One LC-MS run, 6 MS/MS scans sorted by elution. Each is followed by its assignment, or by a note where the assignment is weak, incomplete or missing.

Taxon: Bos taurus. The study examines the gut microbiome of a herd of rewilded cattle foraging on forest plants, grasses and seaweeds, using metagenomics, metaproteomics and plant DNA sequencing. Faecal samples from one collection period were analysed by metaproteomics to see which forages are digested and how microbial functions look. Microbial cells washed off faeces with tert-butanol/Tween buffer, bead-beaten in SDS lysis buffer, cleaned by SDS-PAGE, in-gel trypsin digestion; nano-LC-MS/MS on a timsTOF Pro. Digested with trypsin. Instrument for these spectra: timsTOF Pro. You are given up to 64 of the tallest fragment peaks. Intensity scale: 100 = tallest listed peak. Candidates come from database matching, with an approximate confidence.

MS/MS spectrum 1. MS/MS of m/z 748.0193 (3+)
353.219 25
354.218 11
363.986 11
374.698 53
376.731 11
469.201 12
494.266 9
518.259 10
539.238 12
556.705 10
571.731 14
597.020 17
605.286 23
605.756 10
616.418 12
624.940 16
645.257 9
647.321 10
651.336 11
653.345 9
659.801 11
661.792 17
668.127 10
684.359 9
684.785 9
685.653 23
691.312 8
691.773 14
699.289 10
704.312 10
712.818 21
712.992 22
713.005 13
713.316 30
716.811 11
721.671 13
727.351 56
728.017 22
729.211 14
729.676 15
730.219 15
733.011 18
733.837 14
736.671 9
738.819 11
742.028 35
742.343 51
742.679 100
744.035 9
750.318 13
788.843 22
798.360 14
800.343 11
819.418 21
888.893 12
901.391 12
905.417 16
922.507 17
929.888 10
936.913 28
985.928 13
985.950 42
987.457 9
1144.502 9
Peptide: [+57.0215]-LTVASHEEM[+15.9949]HNTAPPGQGHR
Probability: 35%
Runners-up: none
Explained peaks: 651.336: y6, 374.698: y7 2+, 819.418: y8, 659.801: y12 2+, 788.843: y14 2+, 985.950: y18 2+, 691.312: y19 3+, 661.792: b11 2+, 353.219: b3-H2O, 738.819: b13-H2O 2+, 742.028: precursor-H2O 3+, 742.343: precursor-NH3 3+, 742.679: precursor-NH3 3+ isotope

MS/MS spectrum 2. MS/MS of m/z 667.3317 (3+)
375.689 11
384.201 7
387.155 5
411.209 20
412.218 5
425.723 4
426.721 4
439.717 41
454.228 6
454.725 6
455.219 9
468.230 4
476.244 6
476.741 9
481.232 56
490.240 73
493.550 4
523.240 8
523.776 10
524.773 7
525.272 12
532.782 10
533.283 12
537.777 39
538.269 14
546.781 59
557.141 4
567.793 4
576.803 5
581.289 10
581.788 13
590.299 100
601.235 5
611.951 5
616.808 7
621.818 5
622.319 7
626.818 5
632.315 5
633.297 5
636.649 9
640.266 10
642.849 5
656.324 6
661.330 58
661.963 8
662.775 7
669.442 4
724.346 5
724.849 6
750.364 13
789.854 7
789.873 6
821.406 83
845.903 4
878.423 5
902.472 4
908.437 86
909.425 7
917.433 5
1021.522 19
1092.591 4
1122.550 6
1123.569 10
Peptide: GH[+57.0215]RDVQQTLSPGDELYK
Probability: 35%
Runners-up: [+57.0215]-GHRDVQQTLSPGDELYK (confidence 15%); GHRD[+57.0215]VQQTLSPGDELYK (confidence 10%)
The site of the modification is ambiguous.
Explained peaks, assuming the first: 724.346: y6, 821.406: y7, 411.209: y7 2+, 908.437: y8, 454.725: y8 2+, 1021.522: y9, 523.240: b4, 750.364: b6, 375.689: b6 2+, 878.423: b7, 439.717: b7 2+, 490.240: b8 2+, 546.781: b9 2+, 590.299: b10 2+, 724.849: b13 2+, 845.903: b15 2+, 616.808: y11-H2O 2+, 481.232: b8-H2O 2+, 537.777: b9-H2O 2+, 538.269: b9-NH3 2+, 581.289: b10-H2O 2+, 581.788: b10-NH3 2+, 661.330: precursor-H2O 3+

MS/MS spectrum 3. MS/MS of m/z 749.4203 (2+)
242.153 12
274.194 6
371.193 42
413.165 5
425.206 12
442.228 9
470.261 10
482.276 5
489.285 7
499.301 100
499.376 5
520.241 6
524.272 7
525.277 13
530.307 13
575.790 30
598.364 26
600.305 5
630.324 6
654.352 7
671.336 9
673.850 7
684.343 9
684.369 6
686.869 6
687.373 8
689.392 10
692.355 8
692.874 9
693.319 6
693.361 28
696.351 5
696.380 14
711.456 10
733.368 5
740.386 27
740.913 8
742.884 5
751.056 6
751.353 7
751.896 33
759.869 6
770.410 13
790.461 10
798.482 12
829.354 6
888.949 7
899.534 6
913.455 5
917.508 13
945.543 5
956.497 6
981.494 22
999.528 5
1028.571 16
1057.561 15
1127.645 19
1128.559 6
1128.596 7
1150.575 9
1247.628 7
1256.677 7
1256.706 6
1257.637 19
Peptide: IQEVT[+27.9949]TSLVPGAVR
Probability: 85%
Runners-up: none
PTMs: formylation on T5
Calculated mass: 1496.8199 Da
Error: +4.1 ppm
Matched intensity: 38%
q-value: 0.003
Protein: Resistin (RETN, Q762I5)
Explained peaks: 499.301: y5, 598.364: y6, 711.456: y7, 798.482: y8, 899.534: y9, 1028.571: y10, 1127.645: y11, 1256.677: y12, 692.874: y13 2+, 242.153: b2, 371.193: b3, 470.261: b4, 999.528: b9, 482.276: y5-NH3, 684.369: y13-NH3 2+, 740.913: precursor-NH3 2+

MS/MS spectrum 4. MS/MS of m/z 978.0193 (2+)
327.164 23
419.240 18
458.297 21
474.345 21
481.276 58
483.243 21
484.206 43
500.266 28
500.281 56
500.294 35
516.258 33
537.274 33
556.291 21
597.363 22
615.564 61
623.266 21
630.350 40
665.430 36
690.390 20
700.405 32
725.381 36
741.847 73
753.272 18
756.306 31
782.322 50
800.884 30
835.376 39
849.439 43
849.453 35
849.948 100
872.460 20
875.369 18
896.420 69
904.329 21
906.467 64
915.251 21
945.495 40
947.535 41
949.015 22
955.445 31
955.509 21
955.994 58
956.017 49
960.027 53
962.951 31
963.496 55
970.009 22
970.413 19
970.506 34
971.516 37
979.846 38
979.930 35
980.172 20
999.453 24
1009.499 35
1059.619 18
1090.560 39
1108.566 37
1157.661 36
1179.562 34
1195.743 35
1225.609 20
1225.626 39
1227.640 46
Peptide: [+57.0215]-SLGLTDDHIVFTVPIDR
Probability: 15%
Runners-up: SLGLTDDH[+57.0215]IVFTVPIDR (confidence 10%)
The site of the modification is ambiguous.
Explained peaks, assuming the first: 500.281: y4, 700.405: y6, 1059.619: y9, 849.453: y15 2+, 896.420: b8, 1009.499: b9, 1108.566: b10, 1090.560: b10-H2O

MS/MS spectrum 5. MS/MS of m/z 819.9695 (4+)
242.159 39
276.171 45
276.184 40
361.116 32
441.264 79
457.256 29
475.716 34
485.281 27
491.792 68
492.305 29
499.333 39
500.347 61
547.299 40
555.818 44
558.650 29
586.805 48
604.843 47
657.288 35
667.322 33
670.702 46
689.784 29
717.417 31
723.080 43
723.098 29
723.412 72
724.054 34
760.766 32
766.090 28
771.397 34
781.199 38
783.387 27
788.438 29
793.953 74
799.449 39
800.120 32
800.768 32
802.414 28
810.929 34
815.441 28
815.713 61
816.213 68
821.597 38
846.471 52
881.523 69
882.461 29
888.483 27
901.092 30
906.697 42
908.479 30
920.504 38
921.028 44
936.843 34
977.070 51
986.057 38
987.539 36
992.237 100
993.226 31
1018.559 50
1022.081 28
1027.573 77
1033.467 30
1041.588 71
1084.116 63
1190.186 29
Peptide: none found

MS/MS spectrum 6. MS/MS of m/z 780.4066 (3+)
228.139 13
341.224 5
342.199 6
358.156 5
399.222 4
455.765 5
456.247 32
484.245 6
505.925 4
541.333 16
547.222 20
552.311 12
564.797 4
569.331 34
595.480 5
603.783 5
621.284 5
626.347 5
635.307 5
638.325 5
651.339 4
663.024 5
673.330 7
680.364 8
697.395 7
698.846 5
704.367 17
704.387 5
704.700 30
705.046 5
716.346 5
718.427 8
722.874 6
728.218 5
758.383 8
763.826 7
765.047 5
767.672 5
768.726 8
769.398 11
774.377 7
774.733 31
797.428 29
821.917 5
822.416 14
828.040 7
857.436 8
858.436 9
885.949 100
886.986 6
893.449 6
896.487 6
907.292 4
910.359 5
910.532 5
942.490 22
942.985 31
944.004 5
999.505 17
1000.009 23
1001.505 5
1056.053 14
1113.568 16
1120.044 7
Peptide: LDLNLGAQATWTELPW[+31.9898]LHTK
Probability: 20%
Runners-up: LDLNLGAQATW[+31.9898]TELPWLHTK (confidence 15%)
The site of the modification is ambiguous.
Explained peaks, assuming the first: 821.917: y13 2+, 857.436: y14 2+, 885.949: y15 2+, 942.490: y16 2+, 999.505: y17 2+, 1056.053: y18 2+, 704.367: y18 3+, 1113.568: y19 2+, 342.199: b3, 456.247: b4, 569.331: b5, 626.347: b6, 697.395: b7, 896.487: b9, 680.364: b7-NH3, 541.333: a5, 774.733: precursor-NH3 3+, 704.700: y18 3+ isotope, 942.985: y16 2+ isotope, 1000.009: y17 2+ isotope